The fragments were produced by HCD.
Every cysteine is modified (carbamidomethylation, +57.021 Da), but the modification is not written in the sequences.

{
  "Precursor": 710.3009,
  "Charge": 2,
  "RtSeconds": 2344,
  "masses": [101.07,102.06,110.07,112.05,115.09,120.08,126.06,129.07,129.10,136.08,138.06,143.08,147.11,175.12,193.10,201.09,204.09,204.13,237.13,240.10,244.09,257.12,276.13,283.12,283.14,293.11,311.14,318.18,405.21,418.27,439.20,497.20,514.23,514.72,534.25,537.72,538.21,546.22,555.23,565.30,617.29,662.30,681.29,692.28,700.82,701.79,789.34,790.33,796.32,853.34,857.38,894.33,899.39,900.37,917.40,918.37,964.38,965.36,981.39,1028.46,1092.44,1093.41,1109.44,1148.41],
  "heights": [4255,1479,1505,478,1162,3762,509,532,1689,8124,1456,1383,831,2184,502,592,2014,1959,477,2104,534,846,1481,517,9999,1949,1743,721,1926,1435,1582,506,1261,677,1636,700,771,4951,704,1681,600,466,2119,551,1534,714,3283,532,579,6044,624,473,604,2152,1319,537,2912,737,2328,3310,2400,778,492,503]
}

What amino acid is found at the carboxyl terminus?
Lysine [K].

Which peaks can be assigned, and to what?
y1 +K = 147.11, y2 +G = 204.13, y3 +N = 318.18, y4 +S = 405.21, y5 +E = 534.25, y6 +M[+15.9949] = 681.29, y7 +D = 796.32, y8 +G = 853.34, y9 +Q = 981.39, y10++ +Q = 555.23, b2 +YF = 311.14, b3 +Q = 439.20, y1-H2O = 129.10, y6-CH4SO = 617.29, y8-CH4SO = 789.34, y9-CH4SO = 917.40, y10-H2O++ = 546.22, a2 = 283.14, parent-NH3++ = 701.79, internal QQ = 257.12, internal FQ = 276.13, imm. Q = 101.07, imm. E = 102.06, imm. F = 120.08, imm. Y = 136.08

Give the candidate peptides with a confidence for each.
1. YFQQGDM[+15.9949]ESNGK: secure

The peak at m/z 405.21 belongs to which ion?
The peak at m/z 405.21 comes from y4, that is, the last 4 residues (SNGK), charge 1+.

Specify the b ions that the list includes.
b2 and b3.

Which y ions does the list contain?
y1, y2, y3, y4, y5, y6, y7, y8, y9 and y10.